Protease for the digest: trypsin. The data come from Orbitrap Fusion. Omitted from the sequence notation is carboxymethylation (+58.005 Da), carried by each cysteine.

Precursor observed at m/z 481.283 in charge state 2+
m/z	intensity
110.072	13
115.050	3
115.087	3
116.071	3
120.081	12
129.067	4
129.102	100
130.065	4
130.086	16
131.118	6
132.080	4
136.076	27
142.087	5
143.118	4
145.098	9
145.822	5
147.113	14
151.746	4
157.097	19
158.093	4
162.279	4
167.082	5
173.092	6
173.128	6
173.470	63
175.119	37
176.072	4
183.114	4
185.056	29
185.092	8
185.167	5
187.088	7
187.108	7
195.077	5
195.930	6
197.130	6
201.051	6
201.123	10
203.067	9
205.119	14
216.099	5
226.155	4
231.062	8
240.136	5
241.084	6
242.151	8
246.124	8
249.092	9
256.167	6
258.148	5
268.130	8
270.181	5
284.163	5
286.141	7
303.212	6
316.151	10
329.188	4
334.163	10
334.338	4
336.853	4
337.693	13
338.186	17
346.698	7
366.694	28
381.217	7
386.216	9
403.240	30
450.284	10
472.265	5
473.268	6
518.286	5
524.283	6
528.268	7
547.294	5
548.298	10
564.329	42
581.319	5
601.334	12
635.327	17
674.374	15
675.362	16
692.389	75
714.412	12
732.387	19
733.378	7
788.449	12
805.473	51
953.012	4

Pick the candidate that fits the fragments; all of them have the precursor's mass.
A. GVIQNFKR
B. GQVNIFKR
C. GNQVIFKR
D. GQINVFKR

Chosen: A (GVIQNFKR).

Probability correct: 99%
Interpreted peaks:
| m/z | ion |
|---|---|
| 129.10 | a2 |
| 692.39 | y5 |
| 805.47 | y6 |
| 564.33 | y4 |
| 175.12 | y1 |
| 403.24 | y6 2+ |
| 157.10 | b2 |
| 338.19 | y5-NH3 2+ |
| 675.36 | y5-NH3 |
| 120.08 | imm F |
| 788.45 | y6-NH3 |
| 450.28 | y3 |
| 242.15 | internal IQ |
| 381.22 | b4-NH3 |
| 346.70 | y5 2+ |
| 303.21 | y2 |
| 270.18 | b3 |
| 547.29 | y4-NH3 |
| 158.09 | y1-NH3 |